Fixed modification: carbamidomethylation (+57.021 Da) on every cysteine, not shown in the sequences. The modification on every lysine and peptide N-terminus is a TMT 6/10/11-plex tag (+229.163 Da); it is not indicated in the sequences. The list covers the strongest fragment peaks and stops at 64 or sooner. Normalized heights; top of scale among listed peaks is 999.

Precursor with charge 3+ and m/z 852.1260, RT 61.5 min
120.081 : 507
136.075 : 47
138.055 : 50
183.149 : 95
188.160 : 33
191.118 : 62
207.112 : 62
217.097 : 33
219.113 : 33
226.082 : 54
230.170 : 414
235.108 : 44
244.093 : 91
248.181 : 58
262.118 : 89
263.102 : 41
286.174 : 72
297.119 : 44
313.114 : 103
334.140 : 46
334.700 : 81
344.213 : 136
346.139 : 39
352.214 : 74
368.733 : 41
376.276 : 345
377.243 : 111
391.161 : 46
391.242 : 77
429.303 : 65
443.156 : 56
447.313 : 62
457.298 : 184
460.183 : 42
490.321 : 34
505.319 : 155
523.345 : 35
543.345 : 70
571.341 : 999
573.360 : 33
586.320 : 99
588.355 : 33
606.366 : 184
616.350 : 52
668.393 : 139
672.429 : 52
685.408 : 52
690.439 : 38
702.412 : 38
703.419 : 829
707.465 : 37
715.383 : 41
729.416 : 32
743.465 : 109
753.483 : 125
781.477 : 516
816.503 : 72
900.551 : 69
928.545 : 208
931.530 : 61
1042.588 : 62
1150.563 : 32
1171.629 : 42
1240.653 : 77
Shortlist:
* NLNPIFNESFAFDIPTEK, near certain
Mods: only the fixed ones
Molecular formula: C113[13C]8H182N24[15N]2O34
Error: +1.6 ppm
Share of listed intensity explained: 79%
Bonds covered: 14 of 17
Protein: Synaptotagmin-7 (Syt7, Q62747)
Protein positions: 328-345
Species: Rattus norvegicus
Precursor neutral mass: 2553.356 Da
Residues whose order the peaks leave open: S9-F12
Peak identities: [(120.081, "imm. F"), (191.118, "int FA-CO"), (207.112, "int SF-CO"), (217.097, "int SF-H2O"), (219.113, "int FA"), (226.082, "int NE-H2O"), (230.170, "whole tag"), (235.108, "int SF"), (244.093, "int NE"), (262.118, "int FN"), (263.102, "int FD"), (334.140, "int AFD"), (344.213, "b1"), (352.214, "y4++"), (376.276, "y1"), (391.161, "int FNE"), (429.303, "a2"), (457.298, "b2"), (505.319, "y2"), (543.345, "a3"), (571.341, "b3"), (588.355, "y3-H2O"), (606.366, "y3"), (668.393, "b4"), (685.408, "y4-H2O"), (703.419, "y4"), (753.483, "a5"), (781.477, "b5"), (816.503, "y5"), (900.551, "a6"), (928.545, "b6"), (931.530, "y6"), (1042.588, "b7"), (1171.629, "b8"), (1240.653, "b9-H2O")]

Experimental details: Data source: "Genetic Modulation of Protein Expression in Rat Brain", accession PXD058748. Taxon: Rattus norvegicus. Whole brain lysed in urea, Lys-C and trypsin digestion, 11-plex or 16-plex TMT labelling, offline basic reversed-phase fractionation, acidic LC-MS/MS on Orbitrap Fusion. Recorded for this sample: material: whole brain. enzyme=trypsin. Instrument and fragmentation method: Orbitrap Fusion, HCD.